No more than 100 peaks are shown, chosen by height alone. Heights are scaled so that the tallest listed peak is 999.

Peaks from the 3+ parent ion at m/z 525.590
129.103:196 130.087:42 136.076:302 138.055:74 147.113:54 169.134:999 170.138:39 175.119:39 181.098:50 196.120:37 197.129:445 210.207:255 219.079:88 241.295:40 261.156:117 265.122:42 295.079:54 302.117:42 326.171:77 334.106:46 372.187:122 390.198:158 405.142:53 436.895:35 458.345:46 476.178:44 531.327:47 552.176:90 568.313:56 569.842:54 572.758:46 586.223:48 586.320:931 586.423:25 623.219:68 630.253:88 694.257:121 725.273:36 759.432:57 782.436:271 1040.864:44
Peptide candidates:
* AM[+15.9949]M[+15.9949]ADAAVPVPVEGGK - 95%
PTMs: oxidation on M2 and oxidation on M3
Elemental formula: C66H111N17O23S2
Calculated mass: 1573.7480 Da
Explained intensity: 48%
Backbone bonds with an ion: 9 of 15
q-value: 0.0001
Organism: Cupriavidus necator
Neutral mass: 1573.748 Da
Ions assigned: 147.11 = y1+ +K; 261.16 = y3+ +GG; 390.20 = y4+ +E; 586.32 = y6+ +PV; 782.44 = y8+ +PV; 219.08 = b2+ +AM[+15.9949]; 552.18 = b5+ +M[+15.9949]AD; 623.22 = b6+ +A; 694.26 = b7+ +A; 129.10 = y1-H2O+; 130.09 = y1-NH3+; 372.19 = y4-H2O+; 568.31 = y6-H2O+; 302.12 = b3-CH4SO+; 630.25 = b7-CH4SO+; 326.17 = internal-PVE; 334.11 = internal-M[+15.9949]AD; 405.14 = internal-M[+15.9949]ADA

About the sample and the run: The sample was taken from Cupriavidus necator H16. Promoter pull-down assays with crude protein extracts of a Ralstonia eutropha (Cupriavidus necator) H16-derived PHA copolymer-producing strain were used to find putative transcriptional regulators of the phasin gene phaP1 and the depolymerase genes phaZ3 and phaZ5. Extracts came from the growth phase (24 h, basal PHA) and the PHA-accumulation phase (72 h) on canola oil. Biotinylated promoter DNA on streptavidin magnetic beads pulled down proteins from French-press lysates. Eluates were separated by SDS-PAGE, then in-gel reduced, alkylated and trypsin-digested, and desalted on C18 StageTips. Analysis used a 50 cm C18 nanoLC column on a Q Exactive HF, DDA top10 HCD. The proteins were cleaved with trypsin. Spectra from Q Exactive HF. Fragments with a clear isotope pattern were recalculated as singly charged ions.